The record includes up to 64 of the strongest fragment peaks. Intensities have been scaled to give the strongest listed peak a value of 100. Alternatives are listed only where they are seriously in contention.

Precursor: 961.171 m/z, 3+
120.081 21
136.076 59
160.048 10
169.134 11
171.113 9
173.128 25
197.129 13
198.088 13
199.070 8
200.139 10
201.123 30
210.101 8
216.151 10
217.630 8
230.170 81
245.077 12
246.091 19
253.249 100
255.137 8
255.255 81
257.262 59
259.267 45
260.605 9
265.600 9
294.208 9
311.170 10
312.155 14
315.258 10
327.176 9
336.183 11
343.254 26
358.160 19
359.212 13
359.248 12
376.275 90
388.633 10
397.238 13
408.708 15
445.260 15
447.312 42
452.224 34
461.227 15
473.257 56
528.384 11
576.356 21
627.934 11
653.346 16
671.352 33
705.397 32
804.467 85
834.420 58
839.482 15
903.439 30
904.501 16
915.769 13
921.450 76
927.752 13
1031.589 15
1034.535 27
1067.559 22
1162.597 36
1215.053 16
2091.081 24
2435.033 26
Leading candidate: (tmt)-ENPTYSLQSIEDIMNIVEEAK(tmt) 0.99
Molecular formula: C120[13C]8H207N27[15N]2O43S; Bond coverage: 13 of 20; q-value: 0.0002; From protein: non-specific serine/threonine protein kinase (KIW84_015862, A0A9D5BRF2); Location: 280-300; Species: Pisum sativum; Measured neutral mass: 2880.491 Da; Stretches of unproven order: P3-T4, S9-M14, N15-I16
Assignments:
120.081 21 n/a
136.076 59 immonium Y
160.048 10 n/a
169.134 11 n/a
171.113 9 n/a
173.128 25 internal SL-CO
197.129 13 n/a
198.088 13 n/a
199.070 8 n/a
200.139 10 n/a
201.123 30 internal SL
210.101 8 n/a
216.151 10 n/a
217.630 8 n/a
230.170 81 whole tag
245.077 12 internal ED
246.091 19 internal MN
253.249 100 n/a
255.137 8 n/a
255.255 81 n/a
257.262 59 n/a
259.267 45 n/a
260.605 9 n/a
265.600 9 n/a
294.208 9 n/a
311.170 10 n/a
312.155 14 n/a
315.258 10 n/a
327.176 9 n/a
336.183 11 n/a
343.254 26 n/a
358.160 19 internal IED
359.212 13 b1
359.248 12 y1-NH3
376.275 90 y1
388.633 10 n/a
397.238 13 n/a
408.708 15 n/a
445.260 15 a2
447.312 42 y2
452.224 34 n/a
461.227 15 n/a
473.257 56 b2
528.384 11 n/a
576.356 21 y3
627.934 11 n/a
653.346 16 b4-H2O
671.352 33 b4
705.397 32 y4
804.467 85 y5
834.420 58 b5
839.482 15 n/a
903.439 30 b6-H2O
904.501 16 n/a
915.769 13 n/a
921.450 76 b6
927.752 13 n/a
1031.589 15 y7
1034.535 27 b7
1067.559 22 n/a
1162.597 36 b8
1215.053 16 n/a
2091.081 24 n/a
2435.033 26 n/a

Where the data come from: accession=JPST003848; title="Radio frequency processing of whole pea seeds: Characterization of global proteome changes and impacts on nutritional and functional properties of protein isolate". Sampled organism(s): Lathyrus oleraceus subsp. oleraceus. Sample conditions: material: seed protein isolate. Protease: trypsin. MS/MS acquired on Q Exactive.